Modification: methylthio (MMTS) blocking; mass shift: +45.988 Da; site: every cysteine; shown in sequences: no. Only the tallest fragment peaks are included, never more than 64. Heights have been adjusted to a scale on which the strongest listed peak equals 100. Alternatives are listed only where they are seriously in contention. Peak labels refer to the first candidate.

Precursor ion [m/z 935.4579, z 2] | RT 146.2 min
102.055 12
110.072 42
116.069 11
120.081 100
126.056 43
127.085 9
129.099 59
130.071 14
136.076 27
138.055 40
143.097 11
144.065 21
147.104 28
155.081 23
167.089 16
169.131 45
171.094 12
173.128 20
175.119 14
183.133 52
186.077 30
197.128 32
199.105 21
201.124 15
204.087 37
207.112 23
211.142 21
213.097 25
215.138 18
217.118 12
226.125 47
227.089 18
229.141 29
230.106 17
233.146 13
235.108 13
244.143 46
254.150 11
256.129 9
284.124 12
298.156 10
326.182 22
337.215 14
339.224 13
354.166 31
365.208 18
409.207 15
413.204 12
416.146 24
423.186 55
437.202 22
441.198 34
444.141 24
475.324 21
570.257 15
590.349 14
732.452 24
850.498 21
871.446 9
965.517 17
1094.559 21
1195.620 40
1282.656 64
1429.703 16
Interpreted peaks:
* 102.055 = E immonium
* 120.081 = F immonium
* 354.166 = b3
* 413.204 = a4
* 423.186 = b4-H2O
* 441.198 = b4
* 475.324 = y4
* 570.257 = b5-H2O
* 590.349 = y5
* 850.498 = y7
* 871.446 = y15-NH3^2
* 965.517 = y8
* 1094.559 = y9
* 1195.620 = y10
* 1282.656 = y11
* 1429.703 = y12
Ranked matches:
#1 (-17.03)-QELSFSTEDFIDSLKK (prob. 99%)
Modified residues: cyclisation to pyroglutamate on the N-terminus | Formula: C84H128N18O30 | Monoisotopic mass: 1868.9044 Da | Precursor mass error: -1.7 ppm | Bonds covered: 9 of 15 | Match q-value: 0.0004 | Precursor neutral mass: 1868.901 Da | Residues the ladder does not order: Q1-L3, F10-I11, S13-K16

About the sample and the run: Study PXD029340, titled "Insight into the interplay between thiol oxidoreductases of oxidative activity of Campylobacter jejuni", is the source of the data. Sampled organism(s): Campylobacter jejuni subsp. jejuni 81116. The study characterises the oxidative Dsb disulfide-bond system of Campylobacter jejuni, combining structural and biochemical work on two monomeric DsbA proteins. Comparative proteomics of periplasmic extracts compared wild-type cells with a double mutant lacking DsbA1 and C8J_1298, with three biological replicates each, to identify Dsb substrates. Experimental condition: strain: 81116; genome: CP000814; material: cells; extract: periplasmic proteins (osmotic shock, TCA precipitation); medium: BHI with 5% fetal bovine serum; time: 16-18 h; setting: microaerobic, 37 °C. Digestion protease: trypsin. Spectra were acquired on Q Exactive.